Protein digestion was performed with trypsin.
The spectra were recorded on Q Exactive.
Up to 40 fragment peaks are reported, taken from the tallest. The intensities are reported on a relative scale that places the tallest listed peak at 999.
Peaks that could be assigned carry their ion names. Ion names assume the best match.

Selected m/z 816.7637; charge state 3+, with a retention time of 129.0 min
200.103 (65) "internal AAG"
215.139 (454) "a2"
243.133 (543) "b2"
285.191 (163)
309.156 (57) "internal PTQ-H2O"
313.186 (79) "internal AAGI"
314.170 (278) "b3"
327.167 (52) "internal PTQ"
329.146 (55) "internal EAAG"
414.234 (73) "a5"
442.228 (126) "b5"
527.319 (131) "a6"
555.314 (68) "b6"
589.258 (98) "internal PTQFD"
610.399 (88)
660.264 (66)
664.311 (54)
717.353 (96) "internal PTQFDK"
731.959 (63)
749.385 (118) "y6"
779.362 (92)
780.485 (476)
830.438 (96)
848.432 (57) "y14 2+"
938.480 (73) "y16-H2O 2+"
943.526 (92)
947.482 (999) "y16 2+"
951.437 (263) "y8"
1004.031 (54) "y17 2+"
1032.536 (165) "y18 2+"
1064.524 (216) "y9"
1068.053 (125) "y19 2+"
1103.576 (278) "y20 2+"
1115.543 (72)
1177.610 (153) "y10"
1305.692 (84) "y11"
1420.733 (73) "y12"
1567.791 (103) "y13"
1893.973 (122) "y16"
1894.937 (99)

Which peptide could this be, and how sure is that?
LEAAGIPTQFDKLLSDTEC(cam)LVK, confident

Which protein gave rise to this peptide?
Phosphoribosylaminoimidazole-succinocarboxamide synthase (purC, Q9I4W0), residues 61 to 82.

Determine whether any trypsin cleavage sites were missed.
1 in total, after K12.

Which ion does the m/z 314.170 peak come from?
It is b3 at m/z 314.170: the first 3 residues (LEA), charge 1+.